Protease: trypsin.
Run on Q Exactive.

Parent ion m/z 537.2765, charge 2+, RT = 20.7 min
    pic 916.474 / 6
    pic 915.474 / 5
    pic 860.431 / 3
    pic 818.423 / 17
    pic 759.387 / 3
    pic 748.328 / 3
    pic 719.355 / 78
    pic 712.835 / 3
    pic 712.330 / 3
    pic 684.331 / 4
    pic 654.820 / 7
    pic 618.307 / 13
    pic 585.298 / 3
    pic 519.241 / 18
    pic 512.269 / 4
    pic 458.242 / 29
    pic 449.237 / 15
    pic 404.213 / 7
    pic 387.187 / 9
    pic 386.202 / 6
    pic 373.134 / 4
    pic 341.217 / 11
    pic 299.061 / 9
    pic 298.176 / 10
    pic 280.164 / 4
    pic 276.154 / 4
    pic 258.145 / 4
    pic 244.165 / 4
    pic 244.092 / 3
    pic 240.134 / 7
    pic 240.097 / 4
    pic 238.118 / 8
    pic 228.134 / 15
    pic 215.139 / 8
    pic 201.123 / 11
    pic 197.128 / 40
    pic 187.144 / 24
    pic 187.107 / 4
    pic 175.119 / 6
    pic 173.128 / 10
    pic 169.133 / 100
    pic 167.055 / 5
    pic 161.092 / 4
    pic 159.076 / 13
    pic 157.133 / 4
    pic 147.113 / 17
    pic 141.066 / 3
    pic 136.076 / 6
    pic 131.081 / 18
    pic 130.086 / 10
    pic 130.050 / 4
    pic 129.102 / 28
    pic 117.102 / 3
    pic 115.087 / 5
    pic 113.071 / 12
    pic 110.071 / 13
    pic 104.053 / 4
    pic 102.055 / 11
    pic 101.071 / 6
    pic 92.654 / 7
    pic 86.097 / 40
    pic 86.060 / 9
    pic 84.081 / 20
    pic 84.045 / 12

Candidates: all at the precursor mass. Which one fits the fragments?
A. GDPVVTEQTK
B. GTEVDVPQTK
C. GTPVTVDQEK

C, sequence GTPVTVDQEK.

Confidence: 0.99
Assignments: y1+ (147.11), y2+ (276.15), y3+ (404.21), y4+ (519.24), y5+ (618.31), y6+ (719.36), y7+ (818.42), y8+ (915.47), y8++ (458.24), b2+ (159.08), y1-H2O+ (129.10), y1-NH3+ (130.09), y2-H2O+ (258.15), y3-H2O+ (386.20), y3-NH3+ (387.19), y8-H2O++ (449.24), b2-H2O+ (141.07), b3-H2O+ (238.12), a2+ (131.08), a3+ (228.13), int. TPV-H2O (280.16), int. TPV (298.18), int. DQE (373.13), int. PVTVD (512.27), imm. E-H2O (84.05), imm. K-NH3 (84.08), imm. Q (101.07), imm. E (102.06)